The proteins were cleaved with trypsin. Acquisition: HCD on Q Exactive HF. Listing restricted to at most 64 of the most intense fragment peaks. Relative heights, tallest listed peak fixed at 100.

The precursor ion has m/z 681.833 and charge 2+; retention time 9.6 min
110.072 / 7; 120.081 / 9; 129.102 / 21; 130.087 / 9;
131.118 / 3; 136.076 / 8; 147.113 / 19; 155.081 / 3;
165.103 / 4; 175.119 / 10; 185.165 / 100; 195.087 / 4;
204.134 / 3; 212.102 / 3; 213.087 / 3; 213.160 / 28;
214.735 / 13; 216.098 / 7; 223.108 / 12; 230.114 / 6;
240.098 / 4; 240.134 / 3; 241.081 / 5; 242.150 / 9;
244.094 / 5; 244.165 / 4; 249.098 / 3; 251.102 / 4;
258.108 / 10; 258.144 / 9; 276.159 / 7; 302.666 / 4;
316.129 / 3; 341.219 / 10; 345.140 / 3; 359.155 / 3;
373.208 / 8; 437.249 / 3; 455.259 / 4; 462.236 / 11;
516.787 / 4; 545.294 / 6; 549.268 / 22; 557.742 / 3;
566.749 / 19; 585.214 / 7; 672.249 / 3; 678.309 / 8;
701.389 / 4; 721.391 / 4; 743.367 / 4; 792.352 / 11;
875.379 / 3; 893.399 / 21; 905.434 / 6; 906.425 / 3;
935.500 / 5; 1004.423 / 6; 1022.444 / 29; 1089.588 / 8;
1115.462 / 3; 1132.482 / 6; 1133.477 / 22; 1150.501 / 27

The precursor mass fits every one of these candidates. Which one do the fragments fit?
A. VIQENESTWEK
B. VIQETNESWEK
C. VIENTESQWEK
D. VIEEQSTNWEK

B. b and y ions matched: 8 for A, 11 for B, 5 for C and 5 for D.

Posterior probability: 0.99
Annotated peaks: 147.11: y1; 276.16: y2; 462.24: y3; 549.27: y4; 678.31: y5; 792.35: y6; 893.40: y7; 1022.44: y8; 1150.50: y9; 213.16: b2; 341.22: b3; 129.10: y1-H2O; 130.09: y1-NH3; 258.14: y2-H2O; 1132.48: y9-H2O; 1133.48: y9-NH3; 566.75: y9-H2O++; 185.17: a2; 216.10: int TN; 230.11: int QE-CO; 240.10: int QE-H2O; 242.15: int IQ; 244.09: int NE; 258.11: int QE; 316.13: int WE; 345.14: int ETN; 359.16: int QET